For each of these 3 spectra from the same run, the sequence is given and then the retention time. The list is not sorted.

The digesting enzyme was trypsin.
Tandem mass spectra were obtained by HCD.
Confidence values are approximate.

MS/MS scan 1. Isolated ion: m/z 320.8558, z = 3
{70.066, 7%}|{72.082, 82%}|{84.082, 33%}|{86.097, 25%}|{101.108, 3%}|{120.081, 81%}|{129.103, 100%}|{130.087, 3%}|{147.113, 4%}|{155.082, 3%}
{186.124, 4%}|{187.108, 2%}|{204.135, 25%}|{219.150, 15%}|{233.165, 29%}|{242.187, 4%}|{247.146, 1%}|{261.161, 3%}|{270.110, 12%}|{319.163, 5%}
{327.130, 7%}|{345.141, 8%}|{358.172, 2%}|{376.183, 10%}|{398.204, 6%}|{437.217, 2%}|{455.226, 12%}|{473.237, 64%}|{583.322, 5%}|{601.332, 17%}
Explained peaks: y_1 +K at 147.113 | y_2 +G at 204.135 | y_3 +S(fo) at 319.163 | y_4 +G at 376.183 | y_5 +P at 473.237 | y_6 +K at 601.332 | b_2 +VF at 247.146 | y_1-H2O at 129.103 | y_1-NH3 at 130.087 | y_2-H2O at 186.124 | y_2-NH3 at 187.108 | y_4-H2O at 358.172 | y_5-H2O at 455.226 | y_6-H2O at 583.322 | a_2 at 219.150 | internal-PG at 155.082 | internal-FI-CO at 233.165 | internal-IK at 242.187 | internal-FI at 261.161 | internal-PGS(fo) at 270.110 | internal-PGS(fo)G at 327.130 | internal-KPGS(fo) at 398.204 | P immonium at 70.066 | V immonium at 72.082 | K-NH3 immonium at 84.082 | L/I immonium at 86.097 | K immonium at 101.108 | F immonium at 120.081
Peptide matches: {"VFIKPGS(fo)GK": "probable"}
Elution time: 15.5 minutes

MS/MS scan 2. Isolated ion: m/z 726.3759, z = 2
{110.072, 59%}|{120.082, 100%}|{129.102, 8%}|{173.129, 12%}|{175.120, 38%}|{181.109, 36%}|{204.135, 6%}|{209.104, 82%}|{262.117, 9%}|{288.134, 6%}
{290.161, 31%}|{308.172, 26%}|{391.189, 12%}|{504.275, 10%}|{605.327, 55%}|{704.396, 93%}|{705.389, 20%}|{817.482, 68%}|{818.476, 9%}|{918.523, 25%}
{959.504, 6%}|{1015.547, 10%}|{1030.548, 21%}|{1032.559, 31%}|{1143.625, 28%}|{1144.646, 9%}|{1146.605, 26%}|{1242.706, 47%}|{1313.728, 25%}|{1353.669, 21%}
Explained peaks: y_1 +R at 175.120 | y_3 +TD at 391.189 | y_4 +I at 504.275 | y_5 +T at 605.327 | y_6 +V at 704.396 | y_7 +I at 817.482 | y_8 +T at 918.523 | y_9 +N at 1032.559 | y_10 +N at 1146.605 | y_9-NH3 at 1015.547 | b_3-H2O at 288.134 | internal-FN at 262.117 | F immonium at 120.082
Peptide matches: {"ASFNNTIVTITDR": "secure"}
Elution time: 40.9 minutes

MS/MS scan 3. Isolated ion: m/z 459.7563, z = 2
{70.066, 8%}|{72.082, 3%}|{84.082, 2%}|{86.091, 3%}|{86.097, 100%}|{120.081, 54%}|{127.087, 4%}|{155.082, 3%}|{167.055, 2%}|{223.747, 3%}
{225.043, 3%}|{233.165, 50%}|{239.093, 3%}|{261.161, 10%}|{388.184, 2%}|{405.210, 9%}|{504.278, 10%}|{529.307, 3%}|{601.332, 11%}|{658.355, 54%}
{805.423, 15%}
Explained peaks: y_3 +TRE at 405.210 | y_4 +V at 504.278 | y_5 +P at 601.332 | y_6 +G at 658.355 | y_7 +F at 805.423 | b_2 +IF at 261.161 | y_3-NH3 at 388.184 | a_2 at 233.165 | internal-GP-CO at 127.087 | internal-GP at 155.082 | P immonium at 70.066 | V immonium at 72.082 | L/I immonium at 86.097 | F immonium at 120.081
Peptide matches: {"IFGPVTRE": "secure"}
Elution time: 23.1 minutes